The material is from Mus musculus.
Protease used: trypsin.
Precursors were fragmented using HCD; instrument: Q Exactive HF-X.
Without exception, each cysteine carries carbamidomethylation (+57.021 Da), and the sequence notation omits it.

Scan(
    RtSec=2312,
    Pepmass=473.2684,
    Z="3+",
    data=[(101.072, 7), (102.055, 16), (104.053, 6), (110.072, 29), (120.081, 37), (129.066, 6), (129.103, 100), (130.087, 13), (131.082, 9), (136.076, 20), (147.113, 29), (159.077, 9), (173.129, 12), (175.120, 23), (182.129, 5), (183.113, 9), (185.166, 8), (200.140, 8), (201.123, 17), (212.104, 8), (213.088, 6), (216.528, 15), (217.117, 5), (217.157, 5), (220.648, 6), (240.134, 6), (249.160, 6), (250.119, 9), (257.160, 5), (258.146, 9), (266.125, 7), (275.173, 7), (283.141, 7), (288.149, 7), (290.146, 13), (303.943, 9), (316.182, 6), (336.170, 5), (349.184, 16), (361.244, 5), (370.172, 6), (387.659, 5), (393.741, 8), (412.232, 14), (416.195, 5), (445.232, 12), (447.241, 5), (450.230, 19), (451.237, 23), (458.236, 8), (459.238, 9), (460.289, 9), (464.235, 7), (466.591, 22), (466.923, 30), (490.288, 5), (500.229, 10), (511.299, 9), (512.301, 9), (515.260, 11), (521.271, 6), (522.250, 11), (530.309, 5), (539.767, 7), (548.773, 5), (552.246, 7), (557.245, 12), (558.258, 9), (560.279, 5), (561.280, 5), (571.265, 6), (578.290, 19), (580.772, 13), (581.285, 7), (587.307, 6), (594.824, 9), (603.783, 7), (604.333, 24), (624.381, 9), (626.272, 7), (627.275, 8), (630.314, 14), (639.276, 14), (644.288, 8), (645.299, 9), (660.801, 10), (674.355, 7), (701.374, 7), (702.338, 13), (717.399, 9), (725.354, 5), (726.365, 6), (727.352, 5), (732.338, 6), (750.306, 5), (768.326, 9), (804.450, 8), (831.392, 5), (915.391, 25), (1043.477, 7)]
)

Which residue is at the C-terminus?
Lysine, symbol K.

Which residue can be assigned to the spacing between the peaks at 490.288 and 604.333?
Gap of 114.045 observed, consistent with residue mass 114.043 for asparagine (N).

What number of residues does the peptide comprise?
12 residues.

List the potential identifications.
KKEVESLNETLK
P(correct): 0.99
Other candidates: none

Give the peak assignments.
ion	m/z
immonium E	102.055
b2²⁺	129.103
y1-NH3	130.087
y1	147.113
y3	361.244
y4	490.288
y5-NH3	587.307
y5	604.333
y7	804.450
Probable co-eluting peptide: RMPDGSM(ox)LVHQK/3 at m/z 472.24, with y2 275.173, b2 288.149, y3 412.232, b4 500.229, y4 511.299, y5 624.381, b6 644.288